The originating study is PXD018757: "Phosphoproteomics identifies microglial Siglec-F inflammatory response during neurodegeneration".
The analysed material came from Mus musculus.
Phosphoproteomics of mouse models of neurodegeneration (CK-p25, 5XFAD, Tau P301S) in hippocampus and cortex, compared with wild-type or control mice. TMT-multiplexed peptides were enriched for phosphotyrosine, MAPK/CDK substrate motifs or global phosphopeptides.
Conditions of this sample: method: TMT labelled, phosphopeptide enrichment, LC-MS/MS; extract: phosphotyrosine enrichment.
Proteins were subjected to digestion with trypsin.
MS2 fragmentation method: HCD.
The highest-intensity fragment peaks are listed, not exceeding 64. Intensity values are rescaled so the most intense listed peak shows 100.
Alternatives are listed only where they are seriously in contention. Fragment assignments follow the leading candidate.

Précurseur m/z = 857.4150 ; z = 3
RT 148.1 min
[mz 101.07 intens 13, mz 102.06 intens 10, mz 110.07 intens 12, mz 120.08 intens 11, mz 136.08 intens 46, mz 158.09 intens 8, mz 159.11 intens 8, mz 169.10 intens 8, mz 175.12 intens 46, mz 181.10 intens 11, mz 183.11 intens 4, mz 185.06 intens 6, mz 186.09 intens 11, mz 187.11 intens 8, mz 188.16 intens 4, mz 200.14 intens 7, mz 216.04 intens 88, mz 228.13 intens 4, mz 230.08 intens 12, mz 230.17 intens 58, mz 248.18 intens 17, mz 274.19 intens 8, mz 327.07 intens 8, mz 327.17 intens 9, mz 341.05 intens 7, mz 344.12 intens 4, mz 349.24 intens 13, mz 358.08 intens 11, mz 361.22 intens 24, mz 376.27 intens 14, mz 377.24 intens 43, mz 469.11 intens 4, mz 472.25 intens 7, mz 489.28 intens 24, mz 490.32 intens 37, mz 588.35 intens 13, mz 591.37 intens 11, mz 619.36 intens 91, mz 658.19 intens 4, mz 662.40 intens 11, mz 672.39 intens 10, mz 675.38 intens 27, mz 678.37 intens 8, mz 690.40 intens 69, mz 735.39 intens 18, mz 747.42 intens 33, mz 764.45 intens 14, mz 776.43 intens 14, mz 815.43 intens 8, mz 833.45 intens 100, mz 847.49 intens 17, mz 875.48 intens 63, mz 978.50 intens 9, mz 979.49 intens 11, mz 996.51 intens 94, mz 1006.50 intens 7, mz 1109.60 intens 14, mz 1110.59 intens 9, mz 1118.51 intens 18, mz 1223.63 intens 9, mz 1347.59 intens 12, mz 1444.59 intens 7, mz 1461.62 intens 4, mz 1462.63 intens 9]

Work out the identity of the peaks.
y1+ +R at 175.12; y2+ +V at 274.19; y3+ +S at 361.22; y4+ +Q at 489.28; y5+ +V at 588.35; y6+ +S at 675.38; y7+ +T at 776.43; y8+ +G at 833.45; y9+ +Y at 996.51; y10+ +L at 1109.60; y11+ +N at 1223.63; b1+ +(+229.16)-F at 377.24; b2+ +I at 490.32; b3+ +E at 619.36; b4+ +A at 690.40; b5+ +G at 747.42; b6+ +Q at 875.48; b7+ +Y(+79.97) at 1118.51; b9+ +ND at 1347.59; b10+ +N at 1461.62; y1-NH3+ at 158.09; y4-NH3+ at 472.25; y8-H2O+ at 815.43; y9-H2O+ at 978.50; y9-NH3+ at 979.49; b4-H2O+ at 672.39; b10-NH3+ at 1444.59; a1+ at 349.24; a3+ at 591.37; a4+ at 662.40; a6+ at 847.49; SV-CO internal at 159.11; SV-H2O internal at 169.10; GQ internal at 186.09; SV internal at 187.11; NL-CO internal at 200.14; NL internal at 228.13; ND internal at 230.08; NDN internal at 344.12; Y(+79.97)N internal at 358.08; imm Q at 101.07; imm E at 102.06; imm F at 120.08; imm Y at 136.08; imm Y(ph) at 216.04; cleaved tag at 230.17

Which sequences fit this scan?
(+229.16)-FIEAGQY(+79.97)NDNLYGTSVQSVR
Probability correct: 99%

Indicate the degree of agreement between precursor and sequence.
The mass error is +7.0 ppm, as the calculated m/z is 857.4090.